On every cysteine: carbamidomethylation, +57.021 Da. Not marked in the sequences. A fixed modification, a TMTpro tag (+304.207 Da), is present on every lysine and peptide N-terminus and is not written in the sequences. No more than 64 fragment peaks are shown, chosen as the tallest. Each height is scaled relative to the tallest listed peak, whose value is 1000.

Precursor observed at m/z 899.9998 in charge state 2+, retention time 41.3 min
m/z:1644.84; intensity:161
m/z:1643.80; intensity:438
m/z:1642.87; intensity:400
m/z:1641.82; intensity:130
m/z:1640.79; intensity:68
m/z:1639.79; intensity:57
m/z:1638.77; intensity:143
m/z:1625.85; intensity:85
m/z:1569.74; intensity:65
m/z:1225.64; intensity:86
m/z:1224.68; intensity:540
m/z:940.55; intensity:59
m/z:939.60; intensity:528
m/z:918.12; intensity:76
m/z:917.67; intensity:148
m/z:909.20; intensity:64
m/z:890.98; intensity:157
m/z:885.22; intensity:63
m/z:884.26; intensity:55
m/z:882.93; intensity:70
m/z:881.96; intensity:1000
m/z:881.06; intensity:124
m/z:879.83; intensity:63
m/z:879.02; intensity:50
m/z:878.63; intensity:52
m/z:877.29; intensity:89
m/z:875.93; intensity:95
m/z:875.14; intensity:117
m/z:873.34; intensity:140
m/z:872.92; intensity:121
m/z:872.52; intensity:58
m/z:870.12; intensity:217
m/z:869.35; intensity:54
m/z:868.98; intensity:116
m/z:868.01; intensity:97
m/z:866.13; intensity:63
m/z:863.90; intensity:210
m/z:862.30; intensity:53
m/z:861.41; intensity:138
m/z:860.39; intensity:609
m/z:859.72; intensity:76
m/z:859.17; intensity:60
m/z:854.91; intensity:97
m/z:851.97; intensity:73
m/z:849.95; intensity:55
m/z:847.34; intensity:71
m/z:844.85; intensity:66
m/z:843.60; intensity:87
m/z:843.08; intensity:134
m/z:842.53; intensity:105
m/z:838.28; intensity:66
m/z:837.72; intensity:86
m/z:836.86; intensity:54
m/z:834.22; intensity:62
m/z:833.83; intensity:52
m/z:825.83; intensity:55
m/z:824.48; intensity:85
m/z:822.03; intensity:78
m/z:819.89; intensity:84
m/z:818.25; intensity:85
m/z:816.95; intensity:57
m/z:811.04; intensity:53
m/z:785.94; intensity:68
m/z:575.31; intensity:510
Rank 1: no confident match
Neutral mass: 1797.985 Da

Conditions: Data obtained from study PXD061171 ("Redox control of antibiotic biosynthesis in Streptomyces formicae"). Source organism: Streptomyces formicae. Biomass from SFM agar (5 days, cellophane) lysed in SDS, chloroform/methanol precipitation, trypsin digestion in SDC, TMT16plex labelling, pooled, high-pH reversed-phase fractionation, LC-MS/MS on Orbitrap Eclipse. The sample was digested using trypsin. Fragmentation: CID; instrument: Orbitrap Eclipse. Fragments were measured at unit resolution, so match them within 0.5 m/z.